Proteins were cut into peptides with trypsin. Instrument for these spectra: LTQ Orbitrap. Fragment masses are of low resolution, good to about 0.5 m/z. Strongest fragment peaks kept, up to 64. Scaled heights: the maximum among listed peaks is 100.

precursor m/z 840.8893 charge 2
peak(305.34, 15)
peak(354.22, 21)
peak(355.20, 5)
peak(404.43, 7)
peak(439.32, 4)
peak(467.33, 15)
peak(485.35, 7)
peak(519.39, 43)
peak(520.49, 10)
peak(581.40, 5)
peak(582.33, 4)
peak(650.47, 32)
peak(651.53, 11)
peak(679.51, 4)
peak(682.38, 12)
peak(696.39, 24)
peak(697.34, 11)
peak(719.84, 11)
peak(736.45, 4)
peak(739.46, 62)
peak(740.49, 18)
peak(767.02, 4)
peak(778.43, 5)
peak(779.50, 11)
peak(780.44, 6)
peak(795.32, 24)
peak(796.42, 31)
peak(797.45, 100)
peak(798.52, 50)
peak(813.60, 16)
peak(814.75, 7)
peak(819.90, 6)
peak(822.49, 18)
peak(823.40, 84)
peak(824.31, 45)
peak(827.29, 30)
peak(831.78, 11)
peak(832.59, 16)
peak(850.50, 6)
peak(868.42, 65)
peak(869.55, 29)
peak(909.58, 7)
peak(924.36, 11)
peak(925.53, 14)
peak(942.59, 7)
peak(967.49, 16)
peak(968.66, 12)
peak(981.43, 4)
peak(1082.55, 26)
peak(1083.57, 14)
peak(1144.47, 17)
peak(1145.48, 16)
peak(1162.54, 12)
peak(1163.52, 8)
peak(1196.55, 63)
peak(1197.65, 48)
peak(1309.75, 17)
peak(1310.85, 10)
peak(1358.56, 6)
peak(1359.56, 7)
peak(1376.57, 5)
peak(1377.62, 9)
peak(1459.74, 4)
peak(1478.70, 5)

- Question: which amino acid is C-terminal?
  Lysine, written K.

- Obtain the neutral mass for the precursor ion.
  1679.764 Da, found by subtracting 1.00728 from the m/z and multiplying the difference by 2.

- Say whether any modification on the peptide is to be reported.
  No reportable modification.

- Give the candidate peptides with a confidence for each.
  ENQINDVEGYDVTGK, 99%

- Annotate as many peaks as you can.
  y3+ at 305.34; b3-H2O+ at 354.22; y4+ at 404.43; b4-H2O+ at 467.33; b4+ at 485.35; y5+ at 519.39; y5+ M+1 at 520.49; b5-H2O+ at 581.40; y6+ at 682.38; b6-H2O+ at 696.39; y7+ at 739.46; y7+ M+1 at 740.49; b7-NH3+ at 796.42; prec-H2O++ at 831.78; y8-H2O+ at 850.50; y8+ at 868.42; y8+ M+1 at 869.55; b8-NH3+ at 925.53; b8+ at 942.59; y9+ at 967.49; y9+ M+1 at 968.66; b9-H2O+ at 981.43; y10+ at 1082.55; y10+ M+1 at 1083.57; b10-H2O+ at 1144.47; b10-H2O+ M+1 at 1145.48; b10+ at 1162.54; b10+ M+1 at 1163.52; y11+ at 1196.55; y11+ M+1 at 1197.65; y12+ at 1309.75; y12+ M+1 at 1310.85; b12-H2O+ at 1358.56; b12-NH3+ at 1359.56; b12+ at 1376.57; b13-H2O+ at 1459.74